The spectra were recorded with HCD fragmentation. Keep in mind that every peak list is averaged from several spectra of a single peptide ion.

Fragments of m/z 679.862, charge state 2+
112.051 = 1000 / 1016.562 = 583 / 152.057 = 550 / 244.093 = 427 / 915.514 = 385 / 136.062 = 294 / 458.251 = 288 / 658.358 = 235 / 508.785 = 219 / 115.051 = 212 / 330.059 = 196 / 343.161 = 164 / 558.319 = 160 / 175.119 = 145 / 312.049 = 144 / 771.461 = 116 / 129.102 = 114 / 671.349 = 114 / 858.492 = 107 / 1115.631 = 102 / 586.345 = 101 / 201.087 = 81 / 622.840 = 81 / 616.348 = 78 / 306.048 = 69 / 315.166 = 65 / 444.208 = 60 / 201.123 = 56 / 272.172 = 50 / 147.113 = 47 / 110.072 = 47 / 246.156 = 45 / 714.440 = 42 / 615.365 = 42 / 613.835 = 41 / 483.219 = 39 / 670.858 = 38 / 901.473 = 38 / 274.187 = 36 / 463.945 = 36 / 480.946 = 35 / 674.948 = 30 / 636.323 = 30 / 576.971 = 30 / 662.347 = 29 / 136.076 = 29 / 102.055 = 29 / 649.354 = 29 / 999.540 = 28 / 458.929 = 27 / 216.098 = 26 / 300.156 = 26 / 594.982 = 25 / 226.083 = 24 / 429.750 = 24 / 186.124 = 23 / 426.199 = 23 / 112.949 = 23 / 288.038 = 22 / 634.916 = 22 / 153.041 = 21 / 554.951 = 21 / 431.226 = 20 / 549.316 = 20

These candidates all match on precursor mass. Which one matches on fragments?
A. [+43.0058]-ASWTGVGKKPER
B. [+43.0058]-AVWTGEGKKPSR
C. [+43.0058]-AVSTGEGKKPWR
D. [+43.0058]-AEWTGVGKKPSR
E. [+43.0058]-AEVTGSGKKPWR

Candidate E: [+43.0058]-AEVTGSGKKPWR. Ion matches (b and y): 4 for A, 5 for B, 8 for C, 7 for D and 18 for E.

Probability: 99%
Fragment ions: y1 175.119, y3 458.251, y4 586.345, y5 714.440, y6 771.461, y7 858.492, y7++ 429.750, y8 915.514, y9 1016.562, y9++ 508.785, y10 1115.631, y10++ 558.319, y11++ 622.840, b1 115.051, b2 244.093, b3 343.161, b4 444.208, b9 901.473, y9-NH3 999.540, y10-H2O++ 549.316, y11-H2O++ 613.835, b2-H2O 226.083, b4-H2O 426.199, b5-H2O 483.219, a2 216.098, a3 315.166, parent-H2O++ 670.858, parent-NH3++ 671.349, internal GK 186.124, internal VT 201.123, imm E 102.055